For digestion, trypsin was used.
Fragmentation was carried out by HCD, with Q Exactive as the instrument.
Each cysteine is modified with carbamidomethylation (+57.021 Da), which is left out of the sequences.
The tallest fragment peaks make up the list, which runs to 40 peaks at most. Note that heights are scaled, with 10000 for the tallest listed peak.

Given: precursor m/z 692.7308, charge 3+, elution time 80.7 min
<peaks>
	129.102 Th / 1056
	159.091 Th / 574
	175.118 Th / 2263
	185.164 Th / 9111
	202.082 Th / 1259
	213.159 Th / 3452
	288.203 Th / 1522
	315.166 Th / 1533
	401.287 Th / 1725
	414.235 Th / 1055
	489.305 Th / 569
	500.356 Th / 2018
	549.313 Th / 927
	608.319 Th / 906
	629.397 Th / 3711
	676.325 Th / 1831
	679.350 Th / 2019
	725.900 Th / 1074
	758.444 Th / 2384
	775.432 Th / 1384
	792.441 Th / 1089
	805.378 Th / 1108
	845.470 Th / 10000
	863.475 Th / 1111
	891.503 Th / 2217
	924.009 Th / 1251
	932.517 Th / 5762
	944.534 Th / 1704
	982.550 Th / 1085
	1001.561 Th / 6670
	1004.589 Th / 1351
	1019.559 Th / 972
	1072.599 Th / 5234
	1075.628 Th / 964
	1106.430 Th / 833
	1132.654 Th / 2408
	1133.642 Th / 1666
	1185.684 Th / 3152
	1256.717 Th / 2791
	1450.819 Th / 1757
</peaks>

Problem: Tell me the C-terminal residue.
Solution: Arginine (R).

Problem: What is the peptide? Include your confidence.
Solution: LVSNIVGHALAGVSEEVLLR (near certain, 99%)

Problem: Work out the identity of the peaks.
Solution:
mz,ion
175.118,y1
185.164,a2
202.082,internal-SN
213.159,b2
288.203,y2
315.166,internal-SNI
401.287,y3
414.235,b4
500.356,y4
629.397,y5
725.900,y14²⁺
758.444,y6
775.432,y15²⁺
845.470,y7
891.503,b9
924.009,y18-NH3²⁺
932.517,y18²⁺
944.534,y8
1001.561,y9
1004.589,b10
1072.599,y10
1075.628,b11
1132.654,b12
1185.684,y11
1256.717,y12

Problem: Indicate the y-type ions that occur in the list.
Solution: y1, y2, y3, y4, y5, y6, y7, y8, y9, y10, y11, y12, y14, y15 and y18.

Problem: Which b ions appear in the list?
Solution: b2, b4, b9, b10, b11 and b12.

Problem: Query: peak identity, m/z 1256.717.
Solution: The ion observed at m/z 1256.717 is y12. It represents the last 12 residues (ALAGVSEEVLLR), charge 1+.